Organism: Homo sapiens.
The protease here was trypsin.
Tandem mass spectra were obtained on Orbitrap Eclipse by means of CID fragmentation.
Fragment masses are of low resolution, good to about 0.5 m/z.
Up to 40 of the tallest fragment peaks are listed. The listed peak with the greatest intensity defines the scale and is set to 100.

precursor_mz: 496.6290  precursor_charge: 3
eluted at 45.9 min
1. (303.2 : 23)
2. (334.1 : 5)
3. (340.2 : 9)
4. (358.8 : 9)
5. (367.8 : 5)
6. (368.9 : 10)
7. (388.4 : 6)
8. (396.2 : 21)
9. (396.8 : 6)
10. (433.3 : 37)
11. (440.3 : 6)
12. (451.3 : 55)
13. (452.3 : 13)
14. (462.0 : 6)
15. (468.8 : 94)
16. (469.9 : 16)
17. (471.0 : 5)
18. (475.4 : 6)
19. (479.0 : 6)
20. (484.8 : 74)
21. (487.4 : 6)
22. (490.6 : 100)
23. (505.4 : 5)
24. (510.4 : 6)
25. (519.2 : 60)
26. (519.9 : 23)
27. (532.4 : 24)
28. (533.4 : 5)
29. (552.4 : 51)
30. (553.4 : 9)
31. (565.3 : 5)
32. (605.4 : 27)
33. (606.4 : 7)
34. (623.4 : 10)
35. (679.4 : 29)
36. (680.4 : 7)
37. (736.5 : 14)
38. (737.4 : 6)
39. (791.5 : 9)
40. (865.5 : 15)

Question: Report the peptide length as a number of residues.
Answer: It contains 8 residues.

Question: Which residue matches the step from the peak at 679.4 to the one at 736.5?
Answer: The observed gap, 57.1, agrees with the residue mass of glycine (G), 57.0.

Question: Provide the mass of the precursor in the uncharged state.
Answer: The calculation (m/z − 1.00728) × 3 returns 1486.865 Da.

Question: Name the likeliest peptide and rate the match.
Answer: [TMTpro]-QVFGEATK[TMTpro]
Match confidence: 99%

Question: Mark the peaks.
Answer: 451.3 is y1 | 552.4 is y2 | 623.4 is y3 | 479.0 is y6²⁺ | 532.4 is b2 | 679.4 is b3 | 340.2 is b3²⁺ | 736.5 is b4 | 368.9 is b4²⁺ | 865.5 is b5 | 468.8 is b6²⁺ | 519.2 is b7²⁺ | 605.4 is y3-H2O | 367.8 is y4-H2O²⁺ | 791.5 is y5-H2O | 396.2 is y5-H2O²⁺ | 510.4 is b7-H2O²⁺ | 433.3 is b1 or b5²⁺ | 490.6 is precursor-H2O³⁺ | 452.3 is y1 M+1 | 533.4 is b2 M+1 | 553.4 is y2 M+1 | 680.4 is b3 M+1 | 737.4 is b4 M+1